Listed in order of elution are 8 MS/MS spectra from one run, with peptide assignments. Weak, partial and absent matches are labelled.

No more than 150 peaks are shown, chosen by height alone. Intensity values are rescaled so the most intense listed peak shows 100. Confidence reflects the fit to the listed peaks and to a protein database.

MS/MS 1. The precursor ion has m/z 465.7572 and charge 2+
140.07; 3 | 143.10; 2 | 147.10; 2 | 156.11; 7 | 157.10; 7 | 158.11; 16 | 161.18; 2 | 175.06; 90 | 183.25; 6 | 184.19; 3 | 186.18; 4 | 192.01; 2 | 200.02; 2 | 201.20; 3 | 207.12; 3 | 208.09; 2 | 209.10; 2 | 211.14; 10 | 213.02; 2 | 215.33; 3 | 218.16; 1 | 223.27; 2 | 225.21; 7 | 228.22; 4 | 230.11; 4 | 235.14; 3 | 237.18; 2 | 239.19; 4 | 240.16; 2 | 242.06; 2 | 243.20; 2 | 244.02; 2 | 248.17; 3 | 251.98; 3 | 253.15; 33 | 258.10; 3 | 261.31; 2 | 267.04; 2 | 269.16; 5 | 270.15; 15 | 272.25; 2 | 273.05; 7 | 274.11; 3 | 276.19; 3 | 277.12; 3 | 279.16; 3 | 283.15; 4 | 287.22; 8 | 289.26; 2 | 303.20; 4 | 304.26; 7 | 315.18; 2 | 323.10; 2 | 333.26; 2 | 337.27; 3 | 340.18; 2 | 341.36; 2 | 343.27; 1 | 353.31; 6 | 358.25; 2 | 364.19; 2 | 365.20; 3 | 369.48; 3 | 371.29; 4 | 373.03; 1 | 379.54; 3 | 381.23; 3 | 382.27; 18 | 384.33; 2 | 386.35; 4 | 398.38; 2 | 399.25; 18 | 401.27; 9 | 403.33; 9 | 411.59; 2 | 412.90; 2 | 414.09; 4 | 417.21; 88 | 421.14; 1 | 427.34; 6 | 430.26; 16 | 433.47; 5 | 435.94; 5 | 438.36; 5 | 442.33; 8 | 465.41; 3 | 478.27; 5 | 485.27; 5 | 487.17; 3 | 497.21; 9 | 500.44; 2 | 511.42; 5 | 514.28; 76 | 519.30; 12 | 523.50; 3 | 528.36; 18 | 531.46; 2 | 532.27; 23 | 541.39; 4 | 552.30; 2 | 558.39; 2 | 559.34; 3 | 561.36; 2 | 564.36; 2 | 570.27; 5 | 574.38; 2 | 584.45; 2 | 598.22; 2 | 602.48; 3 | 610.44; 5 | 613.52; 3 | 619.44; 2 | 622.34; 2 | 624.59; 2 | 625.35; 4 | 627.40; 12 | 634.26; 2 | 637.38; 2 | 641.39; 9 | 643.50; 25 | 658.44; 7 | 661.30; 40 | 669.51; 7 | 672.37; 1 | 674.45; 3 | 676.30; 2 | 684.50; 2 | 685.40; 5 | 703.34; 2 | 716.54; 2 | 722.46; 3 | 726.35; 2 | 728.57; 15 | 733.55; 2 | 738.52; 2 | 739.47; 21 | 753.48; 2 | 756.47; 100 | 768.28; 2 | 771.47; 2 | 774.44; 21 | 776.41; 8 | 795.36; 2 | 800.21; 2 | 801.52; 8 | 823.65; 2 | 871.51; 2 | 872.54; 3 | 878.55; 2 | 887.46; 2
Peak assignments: no ion series assigned
Call: unidentified
Measured neutral mass: 929.500 Da

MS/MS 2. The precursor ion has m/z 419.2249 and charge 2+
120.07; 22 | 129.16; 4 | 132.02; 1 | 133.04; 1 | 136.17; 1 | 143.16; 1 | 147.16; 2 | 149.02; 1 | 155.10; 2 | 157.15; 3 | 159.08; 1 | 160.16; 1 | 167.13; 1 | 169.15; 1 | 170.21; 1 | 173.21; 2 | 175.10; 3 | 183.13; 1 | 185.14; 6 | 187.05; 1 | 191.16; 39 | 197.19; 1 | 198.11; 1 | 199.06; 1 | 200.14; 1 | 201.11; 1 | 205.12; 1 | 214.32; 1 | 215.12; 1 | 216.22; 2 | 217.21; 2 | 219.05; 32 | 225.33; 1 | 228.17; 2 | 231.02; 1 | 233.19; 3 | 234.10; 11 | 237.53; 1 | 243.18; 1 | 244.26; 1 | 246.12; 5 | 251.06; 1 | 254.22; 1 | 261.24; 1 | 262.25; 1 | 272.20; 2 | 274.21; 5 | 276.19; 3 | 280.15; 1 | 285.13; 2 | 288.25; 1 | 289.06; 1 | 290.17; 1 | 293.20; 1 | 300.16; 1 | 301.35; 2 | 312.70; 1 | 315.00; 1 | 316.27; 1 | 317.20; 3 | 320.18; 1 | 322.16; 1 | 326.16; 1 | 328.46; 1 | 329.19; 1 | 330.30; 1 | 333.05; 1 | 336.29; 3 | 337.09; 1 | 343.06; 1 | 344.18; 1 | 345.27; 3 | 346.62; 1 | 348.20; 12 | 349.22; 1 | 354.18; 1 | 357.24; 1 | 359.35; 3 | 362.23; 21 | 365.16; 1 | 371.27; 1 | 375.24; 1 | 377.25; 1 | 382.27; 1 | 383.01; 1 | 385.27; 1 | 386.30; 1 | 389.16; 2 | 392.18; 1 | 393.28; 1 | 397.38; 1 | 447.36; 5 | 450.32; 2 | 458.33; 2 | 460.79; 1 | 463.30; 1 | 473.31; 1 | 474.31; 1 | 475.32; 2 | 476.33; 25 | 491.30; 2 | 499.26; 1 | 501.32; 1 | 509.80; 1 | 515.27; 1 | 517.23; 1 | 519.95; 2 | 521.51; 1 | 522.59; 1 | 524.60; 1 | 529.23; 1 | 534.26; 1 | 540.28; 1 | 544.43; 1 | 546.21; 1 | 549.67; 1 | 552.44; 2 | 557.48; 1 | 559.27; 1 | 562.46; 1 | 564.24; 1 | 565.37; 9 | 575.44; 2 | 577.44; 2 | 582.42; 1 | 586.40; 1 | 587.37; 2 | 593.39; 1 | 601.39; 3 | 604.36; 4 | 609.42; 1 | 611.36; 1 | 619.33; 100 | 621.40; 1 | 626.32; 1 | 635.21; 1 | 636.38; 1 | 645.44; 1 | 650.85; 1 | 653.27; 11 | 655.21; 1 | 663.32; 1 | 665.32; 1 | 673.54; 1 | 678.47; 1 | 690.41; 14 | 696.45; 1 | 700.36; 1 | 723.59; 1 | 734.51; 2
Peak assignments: y1-H2O (129.16), a2 (191.16), b2 (219.05), y2 (234.10), b3 (362.23), y4 (476.33), y5-H2O (601.39), b5 (604.36), y5 (619.33), y6 (690.41)
Call: FAE[+14.0157]IESK
Estimated confidence: 0.90
Mods: methylation on E3
Chemical formula: C38H60N8O13
Explained intensity: 55%
Measured neutral mass: 836.435 Da

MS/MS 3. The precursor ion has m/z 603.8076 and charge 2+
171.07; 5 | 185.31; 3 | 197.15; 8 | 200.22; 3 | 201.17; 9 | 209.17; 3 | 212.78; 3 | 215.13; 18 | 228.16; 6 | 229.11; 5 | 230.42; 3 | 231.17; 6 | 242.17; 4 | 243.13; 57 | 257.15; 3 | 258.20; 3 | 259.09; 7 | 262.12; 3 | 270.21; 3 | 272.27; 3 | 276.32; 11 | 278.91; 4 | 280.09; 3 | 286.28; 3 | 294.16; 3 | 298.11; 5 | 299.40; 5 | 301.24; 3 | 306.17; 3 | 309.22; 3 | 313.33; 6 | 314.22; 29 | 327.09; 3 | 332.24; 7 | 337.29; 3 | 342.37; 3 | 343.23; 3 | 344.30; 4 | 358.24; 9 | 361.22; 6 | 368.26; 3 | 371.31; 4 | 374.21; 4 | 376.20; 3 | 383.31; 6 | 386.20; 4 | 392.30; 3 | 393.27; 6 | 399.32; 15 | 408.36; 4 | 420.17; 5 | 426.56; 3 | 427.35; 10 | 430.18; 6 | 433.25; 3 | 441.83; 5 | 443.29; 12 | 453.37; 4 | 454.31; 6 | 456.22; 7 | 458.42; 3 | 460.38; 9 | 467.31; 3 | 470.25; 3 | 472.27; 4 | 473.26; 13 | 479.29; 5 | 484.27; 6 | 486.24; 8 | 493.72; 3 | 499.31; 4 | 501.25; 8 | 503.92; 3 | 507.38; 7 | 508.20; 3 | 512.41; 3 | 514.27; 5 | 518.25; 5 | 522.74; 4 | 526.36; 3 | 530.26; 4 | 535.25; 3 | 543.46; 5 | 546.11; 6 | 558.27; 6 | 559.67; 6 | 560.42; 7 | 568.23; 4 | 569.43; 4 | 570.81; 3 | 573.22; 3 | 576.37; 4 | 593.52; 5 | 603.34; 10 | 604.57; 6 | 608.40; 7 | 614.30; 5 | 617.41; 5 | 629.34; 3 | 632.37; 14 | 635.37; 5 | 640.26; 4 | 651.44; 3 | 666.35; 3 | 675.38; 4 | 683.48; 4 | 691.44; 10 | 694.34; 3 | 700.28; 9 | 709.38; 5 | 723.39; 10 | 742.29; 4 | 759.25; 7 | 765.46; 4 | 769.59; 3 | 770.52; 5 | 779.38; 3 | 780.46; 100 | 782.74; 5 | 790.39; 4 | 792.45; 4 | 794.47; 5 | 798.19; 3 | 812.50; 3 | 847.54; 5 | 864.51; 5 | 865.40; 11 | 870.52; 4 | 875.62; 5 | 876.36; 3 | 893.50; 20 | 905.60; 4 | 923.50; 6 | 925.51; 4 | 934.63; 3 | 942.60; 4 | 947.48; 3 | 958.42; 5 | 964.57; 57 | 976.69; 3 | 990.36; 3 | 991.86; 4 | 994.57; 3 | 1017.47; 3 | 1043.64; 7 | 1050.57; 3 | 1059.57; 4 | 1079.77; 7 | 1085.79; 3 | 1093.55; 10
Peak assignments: a2 (215.13), b2 (243.13), b3 (314.22), a4 (399.32), b4 (427.35), b5 (484.27), y4 (507.38), y4 13C (508.20), y5 (608.40), b7 (700.28), y6 (723.39), y7 (780.46), y8 (893.50), y9 (964.57), y10 (1093.55)
Call: IEAIGN[+0.9840]TTMQK
Estimated confidence: 0.95
Mods: deamidation on N6
Chemical formula: C50H87N13O19S
Explained intensity: 36%
Measured neutral mass: 1205.601 Da

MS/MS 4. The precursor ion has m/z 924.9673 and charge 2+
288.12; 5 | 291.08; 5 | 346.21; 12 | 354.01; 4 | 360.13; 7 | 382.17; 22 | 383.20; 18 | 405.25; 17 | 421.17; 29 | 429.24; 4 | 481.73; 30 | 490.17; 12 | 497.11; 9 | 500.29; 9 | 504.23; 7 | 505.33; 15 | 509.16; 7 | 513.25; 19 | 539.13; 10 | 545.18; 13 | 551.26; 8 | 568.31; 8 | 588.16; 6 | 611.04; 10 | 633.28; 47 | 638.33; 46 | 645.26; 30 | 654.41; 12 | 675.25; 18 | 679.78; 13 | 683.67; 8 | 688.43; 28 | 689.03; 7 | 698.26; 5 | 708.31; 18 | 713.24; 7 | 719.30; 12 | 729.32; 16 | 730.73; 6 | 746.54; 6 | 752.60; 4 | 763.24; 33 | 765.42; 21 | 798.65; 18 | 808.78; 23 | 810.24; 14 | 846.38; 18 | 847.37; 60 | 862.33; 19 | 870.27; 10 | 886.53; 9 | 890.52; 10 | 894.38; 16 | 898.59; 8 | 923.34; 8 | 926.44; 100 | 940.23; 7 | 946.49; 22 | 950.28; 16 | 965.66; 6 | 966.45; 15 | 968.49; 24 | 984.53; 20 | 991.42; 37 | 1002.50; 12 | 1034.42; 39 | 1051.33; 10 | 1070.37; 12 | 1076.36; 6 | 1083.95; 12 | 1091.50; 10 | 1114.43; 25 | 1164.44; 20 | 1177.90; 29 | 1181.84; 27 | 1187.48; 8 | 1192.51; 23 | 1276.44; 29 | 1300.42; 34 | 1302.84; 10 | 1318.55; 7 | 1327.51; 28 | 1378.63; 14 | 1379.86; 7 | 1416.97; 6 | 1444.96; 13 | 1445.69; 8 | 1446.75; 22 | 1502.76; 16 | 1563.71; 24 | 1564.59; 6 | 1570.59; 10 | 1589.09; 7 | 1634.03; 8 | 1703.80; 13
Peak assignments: y3 (405.25), y4 (504.23), y5 (633.28), b8 (729.32), y7 (847.37), y8 (946.49), b11 (1002.50), y15 (1563.71), y15 13C (1564.59)
Call: VVSGTNNGSSVTIEVE[+14.0157]DK
Estimated confidence: 0.75
Lower-ranked matches: VVSGTNNGSSVTIEVED[+14.0157]K, 0.10; VVSGTNNGSSVTIE[+14.0157]VEDK, 0.05
Too few site-determining ions to place the modification firmly.
Measured neutral mass: 1847.920 Da

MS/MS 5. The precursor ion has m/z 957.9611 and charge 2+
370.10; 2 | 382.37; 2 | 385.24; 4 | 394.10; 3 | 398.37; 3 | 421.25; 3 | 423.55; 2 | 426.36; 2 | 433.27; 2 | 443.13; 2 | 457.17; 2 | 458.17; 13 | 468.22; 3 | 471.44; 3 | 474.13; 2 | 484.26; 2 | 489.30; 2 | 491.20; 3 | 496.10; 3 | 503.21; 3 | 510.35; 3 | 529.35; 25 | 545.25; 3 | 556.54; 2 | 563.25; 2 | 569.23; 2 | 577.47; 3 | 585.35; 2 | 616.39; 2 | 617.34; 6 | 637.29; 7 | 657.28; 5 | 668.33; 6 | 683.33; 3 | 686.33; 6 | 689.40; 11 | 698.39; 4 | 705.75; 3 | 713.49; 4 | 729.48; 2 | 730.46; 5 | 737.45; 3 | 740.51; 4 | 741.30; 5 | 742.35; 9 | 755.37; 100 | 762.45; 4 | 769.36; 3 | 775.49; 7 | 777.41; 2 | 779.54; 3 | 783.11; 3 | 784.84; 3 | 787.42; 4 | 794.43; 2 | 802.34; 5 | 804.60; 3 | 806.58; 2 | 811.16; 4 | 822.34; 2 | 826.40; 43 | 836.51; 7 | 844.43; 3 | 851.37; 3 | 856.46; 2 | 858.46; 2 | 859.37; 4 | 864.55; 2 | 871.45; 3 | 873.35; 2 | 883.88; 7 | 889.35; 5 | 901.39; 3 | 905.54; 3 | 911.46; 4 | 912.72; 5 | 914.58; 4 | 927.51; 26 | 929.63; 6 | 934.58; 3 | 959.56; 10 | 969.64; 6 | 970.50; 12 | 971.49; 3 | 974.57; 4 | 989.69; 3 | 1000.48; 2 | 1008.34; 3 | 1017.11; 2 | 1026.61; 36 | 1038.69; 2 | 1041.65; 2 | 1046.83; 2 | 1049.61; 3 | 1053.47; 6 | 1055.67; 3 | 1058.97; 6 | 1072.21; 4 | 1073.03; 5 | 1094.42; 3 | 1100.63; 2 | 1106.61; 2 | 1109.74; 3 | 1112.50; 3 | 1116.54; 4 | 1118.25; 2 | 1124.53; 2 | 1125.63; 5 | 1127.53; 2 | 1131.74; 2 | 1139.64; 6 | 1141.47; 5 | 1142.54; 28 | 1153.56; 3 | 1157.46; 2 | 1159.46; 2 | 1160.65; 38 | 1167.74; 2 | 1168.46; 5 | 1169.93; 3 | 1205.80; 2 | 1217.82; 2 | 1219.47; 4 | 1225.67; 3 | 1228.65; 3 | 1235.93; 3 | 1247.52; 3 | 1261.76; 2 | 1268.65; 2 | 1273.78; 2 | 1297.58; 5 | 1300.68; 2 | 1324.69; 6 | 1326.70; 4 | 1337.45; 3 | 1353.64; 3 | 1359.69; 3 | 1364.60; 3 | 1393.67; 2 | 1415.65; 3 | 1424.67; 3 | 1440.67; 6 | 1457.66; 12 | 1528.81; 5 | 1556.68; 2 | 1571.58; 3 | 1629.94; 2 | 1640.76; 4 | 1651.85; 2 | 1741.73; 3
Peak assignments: y3 (458.17), b5-H2O (484.26), y4 (529.35), y6 (755.37), y7 (826.40), b8-H2O (871.45), b8 (889.35), y8 (927.51), b9-H2O (970.50), y9 (1026.61), y10 (1139.64), b11-H2O (1142.54), b11 (1160.65), b14-NH3 (1440.67), b14 (1457.66), y13 (1528.81)
Call: DGLTN[+0.9840]NC[+57.0215]IVTAPEAPWR
Estimated confidence: 0.50
Lower-ranked matches: DGLTNN[+0.9840]C[+57.0215]IVTAPEAPWR, 0.45
Too few site-determining ions to place the modification firmly.
Measured neutral mass: 1913.908 Da

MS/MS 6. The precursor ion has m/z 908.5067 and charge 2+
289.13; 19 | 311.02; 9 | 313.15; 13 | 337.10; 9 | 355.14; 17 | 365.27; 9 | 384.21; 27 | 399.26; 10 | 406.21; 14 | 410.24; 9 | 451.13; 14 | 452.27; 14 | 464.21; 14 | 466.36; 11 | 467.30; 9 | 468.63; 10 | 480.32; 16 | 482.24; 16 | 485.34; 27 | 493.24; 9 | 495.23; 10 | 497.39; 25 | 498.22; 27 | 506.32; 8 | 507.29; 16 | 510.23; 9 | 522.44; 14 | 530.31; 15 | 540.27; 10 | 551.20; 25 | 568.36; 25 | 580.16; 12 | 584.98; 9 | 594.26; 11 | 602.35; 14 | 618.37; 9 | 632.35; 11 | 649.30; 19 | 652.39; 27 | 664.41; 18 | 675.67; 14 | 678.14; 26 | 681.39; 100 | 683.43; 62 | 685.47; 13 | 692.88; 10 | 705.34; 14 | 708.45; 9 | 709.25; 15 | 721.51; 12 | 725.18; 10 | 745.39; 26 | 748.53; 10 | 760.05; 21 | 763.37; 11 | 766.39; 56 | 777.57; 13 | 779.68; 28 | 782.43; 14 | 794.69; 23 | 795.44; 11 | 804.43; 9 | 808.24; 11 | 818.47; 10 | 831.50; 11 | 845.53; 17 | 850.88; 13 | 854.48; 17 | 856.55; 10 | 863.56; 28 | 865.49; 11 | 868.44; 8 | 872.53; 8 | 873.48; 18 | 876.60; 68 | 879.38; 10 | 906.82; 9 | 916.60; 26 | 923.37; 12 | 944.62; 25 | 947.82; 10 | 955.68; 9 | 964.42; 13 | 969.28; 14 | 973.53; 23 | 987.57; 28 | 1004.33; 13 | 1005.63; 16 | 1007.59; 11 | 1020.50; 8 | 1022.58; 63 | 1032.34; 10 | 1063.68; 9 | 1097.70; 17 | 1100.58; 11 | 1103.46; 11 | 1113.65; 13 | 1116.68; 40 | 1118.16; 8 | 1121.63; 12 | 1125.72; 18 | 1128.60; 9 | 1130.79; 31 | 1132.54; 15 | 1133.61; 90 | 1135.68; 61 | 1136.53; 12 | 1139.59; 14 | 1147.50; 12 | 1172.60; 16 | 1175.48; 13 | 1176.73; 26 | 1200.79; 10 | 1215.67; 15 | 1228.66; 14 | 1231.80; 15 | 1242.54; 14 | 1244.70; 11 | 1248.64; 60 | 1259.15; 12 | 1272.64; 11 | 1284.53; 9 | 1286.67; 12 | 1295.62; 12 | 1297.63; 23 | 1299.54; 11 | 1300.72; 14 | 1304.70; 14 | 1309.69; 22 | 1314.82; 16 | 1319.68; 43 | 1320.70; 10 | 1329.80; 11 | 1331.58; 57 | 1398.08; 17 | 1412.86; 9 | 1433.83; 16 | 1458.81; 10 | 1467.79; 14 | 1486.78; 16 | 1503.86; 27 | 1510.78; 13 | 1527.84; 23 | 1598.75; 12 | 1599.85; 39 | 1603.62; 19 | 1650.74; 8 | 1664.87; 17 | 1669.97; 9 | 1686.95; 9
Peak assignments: y3 (289.13), b3 (313.15), b4 (384.21), b5-NH3 (480.32), y5 (485.34), b5 (497.39), b6 (568.36), b7-NH3 (664.41), b7 (681.39), b8-NH3 (777.57), y10 (1022.58), b11-NH3 (1113.65), b11 (1130.79), y11 (1135.68), y11 13C (1136.53), b12 (1244.70), y12 (1248.64), y13 (1319.68), y13 13C (1320.70), b13 (1331.58), y15-NH3 (1486.78), y15 (1503.86), b15-NH3 (1510.78), b15 (1527.84), b17 (1669.97)
Call: NVVALAILQGENSPVAAK, carrying a sodium ion in place of a proton (+21.982 Da) at an undetermined site
Estimated confidence: 0.90
Measured neutral mass: 1814.999 Da

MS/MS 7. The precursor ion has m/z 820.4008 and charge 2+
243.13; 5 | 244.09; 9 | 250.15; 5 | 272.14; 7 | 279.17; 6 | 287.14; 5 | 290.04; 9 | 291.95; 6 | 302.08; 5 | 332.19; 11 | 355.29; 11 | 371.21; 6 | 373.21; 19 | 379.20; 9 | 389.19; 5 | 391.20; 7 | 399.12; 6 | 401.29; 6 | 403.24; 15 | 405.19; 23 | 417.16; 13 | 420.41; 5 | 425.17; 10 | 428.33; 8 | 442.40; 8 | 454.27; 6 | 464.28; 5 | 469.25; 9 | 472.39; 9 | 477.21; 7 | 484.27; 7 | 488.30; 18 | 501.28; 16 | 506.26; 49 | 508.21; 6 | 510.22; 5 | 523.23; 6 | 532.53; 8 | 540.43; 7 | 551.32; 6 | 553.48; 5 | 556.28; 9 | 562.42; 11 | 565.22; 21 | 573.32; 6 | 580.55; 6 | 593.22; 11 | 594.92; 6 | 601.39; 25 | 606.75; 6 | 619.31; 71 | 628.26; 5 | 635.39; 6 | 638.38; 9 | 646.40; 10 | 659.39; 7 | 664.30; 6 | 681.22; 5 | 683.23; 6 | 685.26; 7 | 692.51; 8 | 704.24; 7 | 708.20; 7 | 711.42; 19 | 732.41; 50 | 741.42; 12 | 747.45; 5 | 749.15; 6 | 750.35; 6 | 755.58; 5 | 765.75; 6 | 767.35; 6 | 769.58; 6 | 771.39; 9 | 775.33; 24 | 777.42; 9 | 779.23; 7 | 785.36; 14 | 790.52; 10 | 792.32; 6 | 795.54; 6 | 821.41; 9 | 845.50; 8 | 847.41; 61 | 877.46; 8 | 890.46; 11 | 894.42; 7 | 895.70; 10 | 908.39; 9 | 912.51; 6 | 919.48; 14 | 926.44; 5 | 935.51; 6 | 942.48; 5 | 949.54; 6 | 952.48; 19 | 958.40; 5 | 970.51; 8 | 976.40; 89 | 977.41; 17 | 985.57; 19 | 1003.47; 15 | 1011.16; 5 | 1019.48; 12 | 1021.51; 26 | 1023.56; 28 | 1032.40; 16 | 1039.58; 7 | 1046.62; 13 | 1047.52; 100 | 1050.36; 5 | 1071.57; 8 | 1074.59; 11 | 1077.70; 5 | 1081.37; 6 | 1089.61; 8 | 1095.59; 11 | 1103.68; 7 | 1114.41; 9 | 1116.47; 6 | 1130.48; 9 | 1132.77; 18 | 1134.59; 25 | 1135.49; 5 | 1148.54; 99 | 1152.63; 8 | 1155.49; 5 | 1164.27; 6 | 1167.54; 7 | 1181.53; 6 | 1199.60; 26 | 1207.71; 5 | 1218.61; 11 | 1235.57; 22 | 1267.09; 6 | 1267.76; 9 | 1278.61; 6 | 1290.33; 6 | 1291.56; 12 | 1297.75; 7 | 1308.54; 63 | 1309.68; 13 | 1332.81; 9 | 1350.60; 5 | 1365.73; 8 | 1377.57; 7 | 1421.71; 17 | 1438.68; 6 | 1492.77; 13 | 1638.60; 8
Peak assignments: y2-H2O (272.14), y2 (290.04), b3 (332.19), y3 (405.19), a4 (464.28), y4 (506.26), a5 (565.22), b5 (593.22), y5 (619.31), b6-H2O (646.40), b6 (664.30), y12(2+) (711.42), y6 (732.41), b7-H2O (775.33), y7 (847.41), b8-H2O (890.46), b8 (908.39), y8-H2O (958.40), y8 (976.40), y8 13C (977.41), b9-H2O (1003.47), b9 (1021.51), y9 (1047.52), b10-H2O (1116.47), b10 (1134.59), b10 13C (1135.49), y10 (1148.54), b11 (1235.57), y11-NH3 (1291.56), y11 (1308.54), y11 13C (1309.68), b12 (1350.60), y12 (1421.71), y13 (1492.77)
Call: FAIC[+57.0215]TAEDILTDE[+14.0157]K
Estimated confidence: 0.90
Mods: carbamidomethylation on C4 and methylation on E13
Chemical formula: C71H114N16O26S
Explained intensity: 49%
Measured neutral mass: 1638.787 Da

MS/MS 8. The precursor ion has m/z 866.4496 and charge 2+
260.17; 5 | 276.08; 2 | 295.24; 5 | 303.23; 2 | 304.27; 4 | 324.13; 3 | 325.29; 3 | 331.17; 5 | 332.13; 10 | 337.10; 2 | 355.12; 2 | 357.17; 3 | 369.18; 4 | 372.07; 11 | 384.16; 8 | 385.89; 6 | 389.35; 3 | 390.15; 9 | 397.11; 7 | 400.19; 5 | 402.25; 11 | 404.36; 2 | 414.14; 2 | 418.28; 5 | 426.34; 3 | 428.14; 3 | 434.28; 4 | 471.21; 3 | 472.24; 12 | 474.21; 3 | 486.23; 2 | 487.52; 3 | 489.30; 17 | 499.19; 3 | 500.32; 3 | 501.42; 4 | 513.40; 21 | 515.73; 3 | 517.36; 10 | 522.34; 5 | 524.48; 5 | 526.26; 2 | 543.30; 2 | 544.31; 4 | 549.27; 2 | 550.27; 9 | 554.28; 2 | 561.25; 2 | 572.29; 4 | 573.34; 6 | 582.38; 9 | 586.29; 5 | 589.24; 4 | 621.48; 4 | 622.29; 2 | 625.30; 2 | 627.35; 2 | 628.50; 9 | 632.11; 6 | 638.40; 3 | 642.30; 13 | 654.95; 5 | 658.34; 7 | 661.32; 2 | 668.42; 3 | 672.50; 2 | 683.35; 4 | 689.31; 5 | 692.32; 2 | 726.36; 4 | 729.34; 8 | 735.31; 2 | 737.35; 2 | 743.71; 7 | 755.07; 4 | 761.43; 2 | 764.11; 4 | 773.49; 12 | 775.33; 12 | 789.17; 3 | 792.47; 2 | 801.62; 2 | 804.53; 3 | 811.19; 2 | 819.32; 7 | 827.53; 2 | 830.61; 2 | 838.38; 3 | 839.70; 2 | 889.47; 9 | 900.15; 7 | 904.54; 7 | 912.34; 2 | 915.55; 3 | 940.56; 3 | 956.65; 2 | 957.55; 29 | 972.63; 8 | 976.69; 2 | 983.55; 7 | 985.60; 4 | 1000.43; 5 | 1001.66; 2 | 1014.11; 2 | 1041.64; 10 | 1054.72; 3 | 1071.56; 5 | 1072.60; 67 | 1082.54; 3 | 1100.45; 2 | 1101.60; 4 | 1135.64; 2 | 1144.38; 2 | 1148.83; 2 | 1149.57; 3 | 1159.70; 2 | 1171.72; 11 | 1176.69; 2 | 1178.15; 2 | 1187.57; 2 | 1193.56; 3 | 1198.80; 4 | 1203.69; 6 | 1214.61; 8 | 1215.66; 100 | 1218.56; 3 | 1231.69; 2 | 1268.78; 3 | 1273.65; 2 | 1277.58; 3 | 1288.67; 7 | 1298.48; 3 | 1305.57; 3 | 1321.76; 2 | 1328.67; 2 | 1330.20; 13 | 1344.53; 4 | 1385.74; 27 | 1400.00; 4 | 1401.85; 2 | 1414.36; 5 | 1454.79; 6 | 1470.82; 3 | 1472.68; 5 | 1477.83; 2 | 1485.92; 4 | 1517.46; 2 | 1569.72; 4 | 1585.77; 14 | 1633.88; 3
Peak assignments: y2 (260.17), y3 (331.17), y4 (402.25), a5 (489.30), b5-H2O (499.19), b5 (517.36), y6 (628.50), b6-H2O (642.30), y14(2+) (773.49), b7 (775.33), y9-NH3 (940.56), y9 (957.55), y10 (1072.60), y11 (1215.66), y13 (1385.74), b14 (1472.68), b15 (1585.77)
Call: VSC[+57.0215]GIE[+14.0157]DVDDLIAALK
Estimated confidence: 0.90
Mods: carbamidomethylation on C3 and methylation on E6
Chemical formula: C74H126N18O27S
Explained intensity: 39%
Measured neutral mass: 1730.885 Da

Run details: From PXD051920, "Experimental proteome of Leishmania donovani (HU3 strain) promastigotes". The analysed material came from Leishmania donovani. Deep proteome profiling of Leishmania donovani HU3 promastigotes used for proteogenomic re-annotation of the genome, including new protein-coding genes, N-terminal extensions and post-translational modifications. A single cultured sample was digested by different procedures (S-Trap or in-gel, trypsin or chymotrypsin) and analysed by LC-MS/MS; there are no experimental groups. Experimental condition: strain: HU3; material: promastigote cells; time: mid-logarithmic growth phase; medium: RPMI with 10% fetal bovine serum and hemin. Proteolysis: trypsin. The spectra were recorded on LTQ Orbitrap Velos. Fragment masses are of low resolution, good to about 0.5 m/z.